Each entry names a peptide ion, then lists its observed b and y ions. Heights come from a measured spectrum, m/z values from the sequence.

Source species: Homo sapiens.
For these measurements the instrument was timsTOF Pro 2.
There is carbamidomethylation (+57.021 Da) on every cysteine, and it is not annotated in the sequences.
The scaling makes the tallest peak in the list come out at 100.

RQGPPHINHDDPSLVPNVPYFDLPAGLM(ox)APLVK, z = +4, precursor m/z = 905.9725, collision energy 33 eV
456.318 [70] y(4)
506.797 [100] y(10)++
527.355 [83] y(5)
563.339 [96] y(11)++
634.300 [69] b(11)++
673.353 [64] b(6)
674.391 [54] y(6)
775.918 [6] y(14)++
782.884 [30] b(14)++
786.437 [85] b(7)
824.444 [80] y(15)++
832.419 [90] b(15)++
844.496 [61] y(8)
915.533 [86] y(9)
937.966 [98] b(17)++
987.501 [87] b(18)++
1012.586 [57] y(10)
1117.559 [26] b(20)++
1125.670 [47] y(11)
1191.093 [74] b(21)++
1240.697 [30] y(12)
1248.606 [54] b(22)++
1305.148 [86] b(23)++

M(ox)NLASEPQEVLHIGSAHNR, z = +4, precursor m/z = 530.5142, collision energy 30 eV
262.086 [24] b(2)
289.162 [22] y(2)
321.159 [9] y(6)++
375.170 [39] b(3)
426.221 [22] y(3)
446.207 [23] b(4)
446.231 [28] y(8)++
497.258 [20] y(4)
502.773 [20] y(9)++
533.239 [21] b(5)
552.307 [26] y(10)++
584.290 [21] y(5)
616.828 [63] y(11)++
641.311 [100] y(6)
662.281 [26] b(6)
680.858 [16] y(12)++
683.327 [5] b(12)++
729.384 [31] y(13)++
754.395 [98] y(7)
793.905 [20] y(14)++
837.421 [21] y(15)++
872.940 [24] y(16)++
887.393 [8] b(8)
891.454 [17] y(8)
1004.538 [16] y(9)
1016.435 [9] b(9)
1103.607 [17] y(10)

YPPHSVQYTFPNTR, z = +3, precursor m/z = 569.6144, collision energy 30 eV
291.637 [71] b(5)++
317.669 [58] y(5)++
390.210 [49] y(3)
405.201 [52] b(7)++
486.732 [47] b(8)++
487.262 [100] y(4)
513.754 [44] y(8)++
582.267 [39] b(5)
634.331 [59] y(5)
675.333 [31] y(11)++
681.336 [37] b(6)
723.860 [52] y(12)++
735.378 [42] y(6)
772.386 [44] y(13)++
809.394 [31] b(7)
898.442 [63] y(7)
972.457 [22] b(8)
1026.500 [24] y(8)
1073.505 [15] b(9)
1125.569 [24] y(9)
1212.601 [20] y(10)
1220.573 [24] b(10)

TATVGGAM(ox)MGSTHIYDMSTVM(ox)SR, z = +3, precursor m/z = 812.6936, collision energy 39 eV
274.140 [79] b(3)
609.302 [30] y(5)
827.375 [41] y(7)
866.379 [100] y(15)++
964.913 [77] b(19)++
975.415 [67] y(17)++
1003.926 [35] y(18)++
1032.436 [72] y(19)++
1081.970 [29] y(20)++
1105.465 [75] y(9)
1218.549 [35] y(10)

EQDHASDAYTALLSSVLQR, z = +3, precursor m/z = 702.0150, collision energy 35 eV
303.178 [90] y(2)
416.262 [44] y(3)
510.194 [28] b(4)
515.330 [50] y(4)
559.723 [5] b(10)++
581.231 [90] b(5)
595.241 [100] b(11)++
602.362 [88] y(5)
651.784 [69] b(12)++
668.263 [15] b(6)
689.394 [98] y(6)
708.326 [59] b(13)++
751.842 [76] b(14)++
783.290 [66] b(7)
802.478 [73] y(7)
854.328 [81] b(8)
915.562 [56] y(8)
986.599 [24] y(9)
1017.391 [36] b(9)
1087.647 [75] y(10)
1118.438 [41] b(10)
1189.476 [63] b(11)
1302.560 [16] b(12)

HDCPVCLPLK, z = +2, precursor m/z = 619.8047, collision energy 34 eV
253.093 [79] b(2)
357.250 [42] y(3)
413.124 [100] b(3)
609.245 [51] b(5)
630.364 [88] y(5)
729.433 [61] y(6)
769.276 [44] b(6)
826.486 [16] y(7)
882.360 [55] b(7)
986.516 [30] y(8)
1092.496 [36] b(9)
1101.543 [50] y(9)

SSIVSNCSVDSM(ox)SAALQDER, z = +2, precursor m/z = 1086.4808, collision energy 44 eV
547.247 [49] y(4)
731.368 [64] y(6)
889.437 [100] y(8)
1238.532 [38] y(11)
1424.632 [35] y(13)
1584.663 [57] y(14)

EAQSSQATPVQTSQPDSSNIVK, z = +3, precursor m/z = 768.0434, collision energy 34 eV
329.146 [48] b(3)
430.230 [67] y(8)++
503.210 [7] b(5)
588.299 [58] y(11)++
631.268 [4] b(6)
647.372 [27] y(6)
652.328 [33] y(12)++
702.305 [38] b(7)
750.389 [65] y(14)++
762.399 [33] y(7)
800.912 [46] y(15)++
803.353 [40] b(8)
836.431 [36] y(16)++
859.452 [100] y(8)
987.492 [38] y(19)++
987.511 [3] y(9)
999.474 [28] b(10)
1074.543 [49] y(10)
1127.533 [38] b(11)
1175.590 [22] y(11)
1303.649 [33] y(12)